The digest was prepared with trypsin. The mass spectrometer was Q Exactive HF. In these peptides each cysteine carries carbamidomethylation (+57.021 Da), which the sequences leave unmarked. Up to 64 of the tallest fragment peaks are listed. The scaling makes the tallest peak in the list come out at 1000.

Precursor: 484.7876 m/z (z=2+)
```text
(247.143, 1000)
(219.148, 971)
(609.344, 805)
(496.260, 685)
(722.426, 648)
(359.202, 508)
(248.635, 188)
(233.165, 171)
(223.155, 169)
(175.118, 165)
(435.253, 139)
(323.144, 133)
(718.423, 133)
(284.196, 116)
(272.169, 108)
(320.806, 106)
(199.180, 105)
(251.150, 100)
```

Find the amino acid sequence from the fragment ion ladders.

For the precursor at m/z 484.7876 in charge state 2+, the neutral mass is 967.561 Da.

Take water plus a proton (19.018) as the start and read the y series from the C-terminus:
y1 175.118: +156.100 = R
y2 272.169: +97.051 = P
y3 359.202: +87.033 = S
y4 496.260: +137.058 = H
y5 609.344: +113.084 = L/I
y6 722.426: +113.082 = L/I
MH+ exceeds the last y ion by 246.14, corresponding to a gap that could be F + V

So far the sequence reads [246.14 Da]LLHSPR, with masses in place of the unread parts. Any L could be I.

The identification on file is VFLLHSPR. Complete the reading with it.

246.14: VF, 246.137 by calculation
Calculated mass 967.560 Da; observed 967.561 Da.

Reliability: very high, 99%
Annotated peaks:
175.118 y1+
219.148 a2+
223.155 internal-LH-CO
247.143 b2+
248.635 y4++
251.150 internal-LH
272.169 y2+
359.202 y3+
435.253 y7++
496.260 y4+
609.344 y5+
722.426 y6+